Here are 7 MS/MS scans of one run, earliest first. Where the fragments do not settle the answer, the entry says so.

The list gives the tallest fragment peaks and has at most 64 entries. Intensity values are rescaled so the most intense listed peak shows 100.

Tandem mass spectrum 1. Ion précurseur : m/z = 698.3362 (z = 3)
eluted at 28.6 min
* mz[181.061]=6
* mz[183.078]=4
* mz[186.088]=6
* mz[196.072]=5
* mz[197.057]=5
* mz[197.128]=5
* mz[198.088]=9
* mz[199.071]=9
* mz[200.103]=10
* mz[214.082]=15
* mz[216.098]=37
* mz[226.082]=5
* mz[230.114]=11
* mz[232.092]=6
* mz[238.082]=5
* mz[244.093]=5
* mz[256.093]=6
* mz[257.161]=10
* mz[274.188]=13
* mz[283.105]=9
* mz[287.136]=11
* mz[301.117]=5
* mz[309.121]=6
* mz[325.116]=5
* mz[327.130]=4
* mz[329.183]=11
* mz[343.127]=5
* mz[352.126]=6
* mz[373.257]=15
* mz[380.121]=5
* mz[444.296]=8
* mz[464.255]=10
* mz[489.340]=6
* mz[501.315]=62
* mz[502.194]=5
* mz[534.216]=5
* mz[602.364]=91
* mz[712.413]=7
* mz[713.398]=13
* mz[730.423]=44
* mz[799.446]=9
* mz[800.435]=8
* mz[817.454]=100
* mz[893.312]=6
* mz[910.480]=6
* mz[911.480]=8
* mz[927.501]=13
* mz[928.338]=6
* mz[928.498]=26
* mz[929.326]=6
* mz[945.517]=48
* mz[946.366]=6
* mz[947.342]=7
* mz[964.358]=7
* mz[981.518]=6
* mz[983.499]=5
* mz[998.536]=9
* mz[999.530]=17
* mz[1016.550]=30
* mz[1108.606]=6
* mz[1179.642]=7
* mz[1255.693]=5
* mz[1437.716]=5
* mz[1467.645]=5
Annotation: y2 +VR = 274.188, y3 +V = 373.257, y4 +A = 444.296, y5 +G = 501.315, y6 +T = 602.364, y7 +Q = 730.423, y8 +S = 817.454, y9 +Q = 945.517, y10 +A = 1016.550, b3 +GSS = 232.092, b7 = 534.216, b12 = 964.358, y2-NH3 = 257.161, y7-H2O = 712.413, y7-NH3 = 713.398, y8-H2O = 799.446, y8-NH3 = 800.435, y9-H2O = 927.501, y9-H2O^2 = 464.255, y10-H2O = 998.536, y10-NH3 = 999.530, b3-H2O = 214.082, b4-H2O = 301.117, b12-NH3 = 947.342, internal AN = 186.088, internal QS-H2O = 198.088, internal AQ = 200.103, internal QS = 216.098, internal QT = 230.114, internal AQS = 287.136, internal GSLA = 329.183
Ranking: {"GSSSSGANGDGSLAQSQTGAVVR": "99%"}
Formula: C81H137N29O36 | Monoisotopic mass: 2091.9781 Da | Error: +4.1 ppm | From protein: Lysyl endopeptidase (Q7M135) | Taxon: Lysobacter enzymogenes | Precursor neutral mass: 2091.987 Da | Cleavage: one end was not made by the enzyme

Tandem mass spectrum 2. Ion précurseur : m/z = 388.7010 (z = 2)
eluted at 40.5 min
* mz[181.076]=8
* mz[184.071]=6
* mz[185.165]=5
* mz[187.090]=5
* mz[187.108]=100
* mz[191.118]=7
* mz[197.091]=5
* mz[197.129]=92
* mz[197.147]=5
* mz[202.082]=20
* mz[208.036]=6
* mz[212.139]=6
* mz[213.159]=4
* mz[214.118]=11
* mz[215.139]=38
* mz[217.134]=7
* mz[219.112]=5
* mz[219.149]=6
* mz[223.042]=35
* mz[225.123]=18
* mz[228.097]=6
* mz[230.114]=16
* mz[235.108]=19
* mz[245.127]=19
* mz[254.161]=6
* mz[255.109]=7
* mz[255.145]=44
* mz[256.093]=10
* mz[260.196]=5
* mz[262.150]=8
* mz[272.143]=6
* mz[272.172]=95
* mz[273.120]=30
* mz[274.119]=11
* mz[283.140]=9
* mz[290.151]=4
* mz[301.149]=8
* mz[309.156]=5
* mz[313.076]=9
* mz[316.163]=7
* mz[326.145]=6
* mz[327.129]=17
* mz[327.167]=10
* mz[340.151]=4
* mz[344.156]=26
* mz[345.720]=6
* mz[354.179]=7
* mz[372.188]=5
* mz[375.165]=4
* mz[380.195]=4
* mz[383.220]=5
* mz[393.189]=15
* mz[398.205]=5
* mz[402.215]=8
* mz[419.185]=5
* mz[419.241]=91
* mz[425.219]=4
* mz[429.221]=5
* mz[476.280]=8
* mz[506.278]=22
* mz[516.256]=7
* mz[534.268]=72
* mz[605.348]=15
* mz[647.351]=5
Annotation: y2 +PA = 187.108, b2 +VN = 214.118, b3 +S = 301.149, b4 +A = 372.188, y3-H2O = 316.163, b2-NH3 = 197.091, b3-H2O = 283.140, b4-H2O = 354.179, b5-H2O = 425.219, prec-NH3^2 = 380.195
Ranking: {"VNSAAFPA": "50%", "none of these": "50%"}
Precursor neutral mass: 775.387 Da

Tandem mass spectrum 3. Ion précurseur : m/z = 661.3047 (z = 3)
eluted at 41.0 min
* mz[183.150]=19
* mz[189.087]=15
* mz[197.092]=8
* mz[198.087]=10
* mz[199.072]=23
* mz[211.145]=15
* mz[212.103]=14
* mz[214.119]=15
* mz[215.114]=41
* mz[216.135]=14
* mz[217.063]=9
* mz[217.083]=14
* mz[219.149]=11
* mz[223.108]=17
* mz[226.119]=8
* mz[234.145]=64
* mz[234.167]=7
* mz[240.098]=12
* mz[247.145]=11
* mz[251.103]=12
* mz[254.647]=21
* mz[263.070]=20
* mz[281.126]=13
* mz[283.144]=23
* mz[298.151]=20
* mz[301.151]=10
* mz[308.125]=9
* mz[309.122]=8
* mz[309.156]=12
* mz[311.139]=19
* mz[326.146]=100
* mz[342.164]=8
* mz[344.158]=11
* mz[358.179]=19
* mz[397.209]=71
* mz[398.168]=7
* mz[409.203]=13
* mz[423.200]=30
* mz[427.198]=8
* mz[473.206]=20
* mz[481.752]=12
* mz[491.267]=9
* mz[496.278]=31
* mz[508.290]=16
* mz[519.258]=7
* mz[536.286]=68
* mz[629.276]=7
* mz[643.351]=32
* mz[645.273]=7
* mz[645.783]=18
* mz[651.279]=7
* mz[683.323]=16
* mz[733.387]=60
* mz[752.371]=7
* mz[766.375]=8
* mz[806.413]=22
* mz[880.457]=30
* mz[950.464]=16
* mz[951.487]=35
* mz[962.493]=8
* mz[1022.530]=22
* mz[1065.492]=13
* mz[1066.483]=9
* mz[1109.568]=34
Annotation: y2 +SK = 234.145, y3 +Y = 397.209, y4 +V = 496.278, y5 +F = 643.351, y6 +Y = 806.413, y8 +GS = 950.464, y9 +D = 1065.492, b3 +NTQ = 344.158, y2-H2O = 216.135, b2-H2O = 198.087, b2-NH3 = 199.072, b3-H2O = 326.146, b4-H2O = 423.200, b5-H2O = 536.286, b6-H2O = 683.323, internal PI-CO = 183.150, internal DT-CO = 189.087, internal PI = 211.145, internal DT = 217.083, internal FV-CO = 219.149, internal SY-CO = 223.108, internal QP = 226.119, internal FV = 247.145, internal SY = 251.103, internal M[Oxidation]D = 263.070, internal YF-CO = 283.144, internal GSY = 308.125, internal YF = 311.139, internal PIM[Oxidation] = 358.179, internal PIM[Oxidation]D = 473.206
Ranking: {"NTQPIM[Oxidation]DTDGSYFVYSK": "65%", "NTQPIM[Oxidation]NTN[Deamidated]GSYFVYSK via the M+1 peak": "15%", "NTQPIM[Oxidation]N[Deamidated]TN[Deamidated]GSYFVYSK": "5%"}
Precursor neutral mass: 1980.892 Da

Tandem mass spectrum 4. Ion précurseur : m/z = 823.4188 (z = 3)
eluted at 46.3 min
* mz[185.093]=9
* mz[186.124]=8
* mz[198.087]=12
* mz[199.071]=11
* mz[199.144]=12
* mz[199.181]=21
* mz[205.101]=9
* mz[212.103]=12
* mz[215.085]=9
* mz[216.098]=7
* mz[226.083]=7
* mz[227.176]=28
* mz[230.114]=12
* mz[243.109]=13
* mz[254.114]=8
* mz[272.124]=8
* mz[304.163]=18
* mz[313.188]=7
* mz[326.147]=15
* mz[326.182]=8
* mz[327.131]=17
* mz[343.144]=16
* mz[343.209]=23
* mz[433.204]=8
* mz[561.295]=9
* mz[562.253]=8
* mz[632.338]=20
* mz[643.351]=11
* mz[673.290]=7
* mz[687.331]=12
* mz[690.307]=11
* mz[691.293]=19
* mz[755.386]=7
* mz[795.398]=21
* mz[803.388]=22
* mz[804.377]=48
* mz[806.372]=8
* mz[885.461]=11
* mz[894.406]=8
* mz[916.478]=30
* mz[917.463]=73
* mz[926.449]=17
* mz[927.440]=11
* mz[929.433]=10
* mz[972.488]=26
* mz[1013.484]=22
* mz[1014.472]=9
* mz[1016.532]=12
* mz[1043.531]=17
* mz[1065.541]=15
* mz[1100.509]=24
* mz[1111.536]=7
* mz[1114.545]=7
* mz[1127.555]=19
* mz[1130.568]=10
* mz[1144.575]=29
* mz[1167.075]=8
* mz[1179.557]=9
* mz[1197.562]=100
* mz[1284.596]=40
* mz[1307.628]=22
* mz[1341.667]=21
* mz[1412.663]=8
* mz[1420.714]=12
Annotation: y2 +ER = 304.163, y3 +E = 433.204, y4 +Q[Deamidated] = 562.253, y5 +E = 691.293, y6 +I = 804.377, y7 +I = 917.463, y8 +V = 1016.532, y9 +N = 1130.568, y11 +PN = 1341.667, b2 +VV = 199.144, b3 +N = 313.188, y5-H2O = 673.290, y16-H2O^2 = 926.449, internal GTG-H2O = 198.087, internal GTG = 216.098, internal PNN = 326.147, internal DPN = 327.131
Ranking: {"VVNQGTGKDLDPNNVIIEQ[Deamidated]EER": "98%"}
Formula: C103H170N30O40 | Monoisotopic mass: 2467.2191 Da | Error: +6.3 ppm | From protein: Zinc finger CCHC domain-containing protein 17 (ZCCHC17, Q9NP64) | Taxon: Homo sapiens | Precursor neutral mass: 2467.235 Da

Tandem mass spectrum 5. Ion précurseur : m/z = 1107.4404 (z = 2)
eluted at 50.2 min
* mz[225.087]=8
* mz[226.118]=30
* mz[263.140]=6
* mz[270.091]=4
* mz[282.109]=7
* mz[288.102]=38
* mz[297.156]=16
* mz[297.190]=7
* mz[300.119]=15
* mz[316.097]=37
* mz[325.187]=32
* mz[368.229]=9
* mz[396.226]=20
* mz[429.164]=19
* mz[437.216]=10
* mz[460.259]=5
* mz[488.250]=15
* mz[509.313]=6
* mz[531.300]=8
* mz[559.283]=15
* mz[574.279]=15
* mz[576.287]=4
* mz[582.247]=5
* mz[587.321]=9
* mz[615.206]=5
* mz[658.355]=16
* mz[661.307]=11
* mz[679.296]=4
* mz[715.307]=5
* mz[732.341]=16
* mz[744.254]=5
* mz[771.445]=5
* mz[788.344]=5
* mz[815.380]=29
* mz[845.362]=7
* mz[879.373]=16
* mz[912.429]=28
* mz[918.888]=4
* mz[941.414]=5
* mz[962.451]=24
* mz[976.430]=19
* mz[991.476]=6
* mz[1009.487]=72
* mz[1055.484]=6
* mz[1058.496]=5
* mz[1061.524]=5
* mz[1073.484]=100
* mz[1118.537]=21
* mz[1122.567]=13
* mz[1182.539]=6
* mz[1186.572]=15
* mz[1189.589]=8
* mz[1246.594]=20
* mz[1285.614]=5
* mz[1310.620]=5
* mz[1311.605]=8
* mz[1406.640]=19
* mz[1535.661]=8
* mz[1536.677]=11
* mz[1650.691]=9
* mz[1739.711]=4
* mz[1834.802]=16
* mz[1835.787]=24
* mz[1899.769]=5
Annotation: y3 +FDR = 437.216, y4 +H = 574.279, y5 +S = 661.307, y6 +A = 732.341, y7 +M[Oxidation] = 879.373, y10 +GVF = 1182.539, y12 +GA = 1310.620, b2 +[Delta:H(2)C(2)]-EC[Carbamidomethyl] = 316.097, b5 +PSD = 615.206, b6 +E = 744.254, y6-NH3 = 715.307, y7-CH4SO = 815.380, y8-CH4SO = 962.451, y9-CH4SO = 1061.524, y10-CH4SO = 1118.537, y12-CH4SO = 1246.594, y13-CH4SO = 1406.640, y15-CH4SO = 1650.691, a2 = 288.102
Ranking: {"[Delta:H(2)C(2)]-EC[Carbamidomethyl]PSDEC[Carbamidomethyl]GAGVFM[Oxidation]ASHFDR": "90%"}
Monoisotopic mass: 2212.8612 Da | Error: +2.3 ppm | From protein: Ubiquitin-ribosomal protein eS31 fusion protein (RPS27A, P62979) | Taxon: Homo sapiens | Precursor neutral mass: 2212.866 Da

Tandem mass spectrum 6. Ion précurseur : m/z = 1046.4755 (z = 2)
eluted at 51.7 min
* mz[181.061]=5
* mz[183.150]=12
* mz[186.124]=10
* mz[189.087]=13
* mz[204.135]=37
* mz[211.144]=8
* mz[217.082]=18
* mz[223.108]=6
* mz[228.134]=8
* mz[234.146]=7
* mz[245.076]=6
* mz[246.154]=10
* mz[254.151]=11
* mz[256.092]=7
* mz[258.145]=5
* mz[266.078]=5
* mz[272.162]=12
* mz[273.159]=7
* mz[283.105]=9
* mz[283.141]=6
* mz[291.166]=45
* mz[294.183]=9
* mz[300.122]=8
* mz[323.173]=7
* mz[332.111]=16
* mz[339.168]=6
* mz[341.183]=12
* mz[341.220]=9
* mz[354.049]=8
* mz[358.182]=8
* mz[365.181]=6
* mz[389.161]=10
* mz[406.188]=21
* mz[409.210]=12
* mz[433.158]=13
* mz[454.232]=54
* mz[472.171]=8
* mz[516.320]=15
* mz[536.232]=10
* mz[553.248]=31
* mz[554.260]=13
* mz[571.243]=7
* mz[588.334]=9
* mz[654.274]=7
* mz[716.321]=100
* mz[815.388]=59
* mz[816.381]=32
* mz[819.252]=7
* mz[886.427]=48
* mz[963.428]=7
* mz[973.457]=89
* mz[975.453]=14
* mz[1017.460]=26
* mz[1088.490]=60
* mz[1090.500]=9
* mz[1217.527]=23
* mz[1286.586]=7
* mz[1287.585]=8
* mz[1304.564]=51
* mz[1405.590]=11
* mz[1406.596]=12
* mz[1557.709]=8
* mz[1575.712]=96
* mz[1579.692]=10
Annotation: y2 +AR = 246.154, y3 +C[Carbamidomethyl] = 406.188, y5 +YF = 716.321, y6 +V = 815.388, y7 +A = 886.427, y8 +S = 973.457, y9 +D = 1088.490, y10 +E = 1217.527, y11 +S = 1304.564, y12 +T = 1405.590, y3-NH3 = 389.161, y4-NH3 = 536.232, internal TS = 189.087, internal SE = 217.082, internal LN = 228.134, internal ED = 245.076, internal SAV = 258.145, internal SED = 332.111, internal TSED = 433.158, y12 M+1 = 1406.596
Ranking: {"MQLNSLTSEDSAVYFC[Carbamidomethyl]AR": "99%"}
Formula: C88H138N24O31S2 | Monoisotopic mass: 2090.9401 Da | Error: -1.8 ppm | Precursor neutral mass: 2090.936 Da | Cleavage: one end was not made by the enzyme

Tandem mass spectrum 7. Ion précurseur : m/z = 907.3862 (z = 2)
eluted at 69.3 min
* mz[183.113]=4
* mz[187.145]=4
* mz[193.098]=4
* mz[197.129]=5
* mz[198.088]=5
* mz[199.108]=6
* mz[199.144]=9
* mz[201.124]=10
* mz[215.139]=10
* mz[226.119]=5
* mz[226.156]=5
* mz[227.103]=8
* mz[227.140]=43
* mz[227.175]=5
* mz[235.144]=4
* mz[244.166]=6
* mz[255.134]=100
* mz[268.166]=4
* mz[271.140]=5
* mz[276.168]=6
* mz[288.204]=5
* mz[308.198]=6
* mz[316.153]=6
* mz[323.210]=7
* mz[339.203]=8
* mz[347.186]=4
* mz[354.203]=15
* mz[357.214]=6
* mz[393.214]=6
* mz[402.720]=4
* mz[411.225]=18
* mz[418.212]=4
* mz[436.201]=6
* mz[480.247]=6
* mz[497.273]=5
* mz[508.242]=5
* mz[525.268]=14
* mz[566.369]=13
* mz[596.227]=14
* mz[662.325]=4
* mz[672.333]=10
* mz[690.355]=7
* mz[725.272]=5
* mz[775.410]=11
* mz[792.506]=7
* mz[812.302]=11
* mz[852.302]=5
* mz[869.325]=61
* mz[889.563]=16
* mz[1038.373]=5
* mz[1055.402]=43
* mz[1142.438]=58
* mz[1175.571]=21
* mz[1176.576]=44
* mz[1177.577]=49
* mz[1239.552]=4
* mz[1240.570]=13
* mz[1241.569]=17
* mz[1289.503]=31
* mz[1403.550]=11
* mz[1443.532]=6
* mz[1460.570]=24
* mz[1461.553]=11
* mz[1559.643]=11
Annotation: y2 +TR = 276.168, y3 +C[Carbamidomethyl] = 436.201, y4 +C[Carbamidomethyl] = 596.227, y5 +E = 725.272, y6 +S = 812.302, y7 +G = 869.325, y8 +W = 1055.402, y9 +S = 1142.438, y10 +F = 1289.503, y11 +N = 1403.550, y12 +G = 1460.570, y13 +V = 1559.643, b2 +[Delta:H(2)C(2)]-LD = 255.134, b3 +V = 354.203, b4 +G = 411.225, b5 +N = 525.268, b6 +F = 672.333, y7-NH3 = 852.302, y8-NH3 = 1038.373, y12-NH3 = 1443.532, b4-H2O = 393.214, b5-NH3 = 508.242, a2 = 227.140, a5 = 497.273, internal VGN = 271.140, internal VGNF = 418.212
Ranking: {"[Delta:H(2)C(2)]-LDVGNFSWGSEC[Carbamidomethyl]C[Carbamidomethyl]TR": "85%", "none of these": "15%"}
Monoisotopic mass: 1812.7560 Da | Error: +1.0 ppm | From protein: Small ribosomal subunit protein eS8 (RPS8, P62241) | Taxon: Homo sapiens | Precursor neutral mass: 1812.758 Da

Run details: The peptides come from proteins digested with trypsin. Precursors were fragmented using HCD; instrument: Q Exactive.